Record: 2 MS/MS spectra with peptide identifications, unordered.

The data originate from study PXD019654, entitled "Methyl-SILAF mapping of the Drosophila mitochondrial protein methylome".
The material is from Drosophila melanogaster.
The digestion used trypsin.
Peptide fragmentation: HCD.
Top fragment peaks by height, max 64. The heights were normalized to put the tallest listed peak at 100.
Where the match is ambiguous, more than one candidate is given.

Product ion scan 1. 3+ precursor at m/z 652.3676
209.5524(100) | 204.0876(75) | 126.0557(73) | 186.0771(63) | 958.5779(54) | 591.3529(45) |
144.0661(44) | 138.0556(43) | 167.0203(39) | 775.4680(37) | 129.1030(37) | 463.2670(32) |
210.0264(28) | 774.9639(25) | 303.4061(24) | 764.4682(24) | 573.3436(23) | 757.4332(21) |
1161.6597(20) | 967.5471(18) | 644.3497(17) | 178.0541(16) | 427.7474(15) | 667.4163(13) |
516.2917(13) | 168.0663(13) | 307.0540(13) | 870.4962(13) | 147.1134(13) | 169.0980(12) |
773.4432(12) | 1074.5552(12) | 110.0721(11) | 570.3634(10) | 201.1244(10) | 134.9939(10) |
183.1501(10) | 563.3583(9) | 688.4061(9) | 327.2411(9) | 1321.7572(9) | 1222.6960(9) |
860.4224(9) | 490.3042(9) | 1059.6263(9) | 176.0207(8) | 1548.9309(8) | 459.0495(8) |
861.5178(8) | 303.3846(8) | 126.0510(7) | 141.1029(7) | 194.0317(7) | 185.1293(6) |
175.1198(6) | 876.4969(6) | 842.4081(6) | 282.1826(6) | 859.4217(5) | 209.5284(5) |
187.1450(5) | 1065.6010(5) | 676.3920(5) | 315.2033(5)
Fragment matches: {"147.1134": "y1", "570.3634": "y5", "667.4163": "y6", "764.4682": "y7", "861.5178": "y8", "958.5779": "y9", "1059.6263": "y10", "1222.6960": "y11", "1321.7572": "y12", "327.2411": "b3", "490.3042": "b4", "591.3529": "b5", "688.4061": "b6", "129.1030": "y1-18", "573.3436": "b5-18", "563.3583": "a5", "138.0556": "HexNAc fragment oxonium", "144.0661": "HexNAc fragment oxonium", "168.0663": "HexNAc-2H2O oxonium", "186.0771": "HexNAc-H2O oxonium", "204.0876": "HexNAc oxonium", "774.9639": "Y0^2", "876.4969": "Y1^2", "1548.9309": "Y0", "775.4680": "Y0^2 iso1"}
Best match: KVVYTPPPPPPTKK plus O-linked sugar of composition HexNAc2 (+406.159 Da), site not determined, 90%

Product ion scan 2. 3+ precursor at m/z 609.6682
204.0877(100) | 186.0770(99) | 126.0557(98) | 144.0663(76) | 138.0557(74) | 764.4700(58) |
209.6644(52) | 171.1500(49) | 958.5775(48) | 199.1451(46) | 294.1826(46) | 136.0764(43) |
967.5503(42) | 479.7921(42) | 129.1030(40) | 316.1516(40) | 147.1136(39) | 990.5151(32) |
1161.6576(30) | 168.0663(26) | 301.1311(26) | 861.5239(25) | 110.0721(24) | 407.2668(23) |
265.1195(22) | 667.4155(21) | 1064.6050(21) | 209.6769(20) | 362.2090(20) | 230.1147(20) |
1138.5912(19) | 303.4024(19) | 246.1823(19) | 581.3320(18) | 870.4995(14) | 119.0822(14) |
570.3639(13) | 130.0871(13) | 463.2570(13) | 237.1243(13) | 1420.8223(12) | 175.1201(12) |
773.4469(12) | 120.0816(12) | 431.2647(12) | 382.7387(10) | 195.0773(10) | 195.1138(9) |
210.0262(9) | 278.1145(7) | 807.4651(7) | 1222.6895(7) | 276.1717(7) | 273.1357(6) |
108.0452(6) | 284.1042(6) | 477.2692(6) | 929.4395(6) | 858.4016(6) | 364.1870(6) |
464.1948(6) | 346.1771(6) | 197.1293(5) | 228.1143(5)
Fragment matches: {"147.1136": "y1", "570.3639": "y5", "667.4155": "y6", "764.4700": "y7", "382.7387": "y7^2", "861.5239": "y8", "431.2647": "y8^2", "958.5775": "y9", "479.7921": "y9^2", "1222.6895": "y11", "199.1451": "b2", "362.2090": "b3", "463.2570": "b4", "129.1030": "y1-18", "130.0871": "y1-17", "171.1500": "a2", "138.0557": "HexNAc fragment oxonium", "144.0663": "HexNAc fragment oxonium", "168.0663": "HexNAc-2H2O oxonium", "186.0770": "HexNAc-H2O oxonium", "204.0877": "HexNAc oxonium", "1420.8223": "Y0", "195.1138": "PP internal", "237.1243": "YT-28 internal", "265.1195": "YT internal", "346.1771": "VYT-18 internal", "364.1870": "VYT internal", "136.0764": "imm Y"}
Best match: VVYTPPPPPPTKK + O-linked sugar of composition HexNAc2 (+406.159 Da) (site open), 90%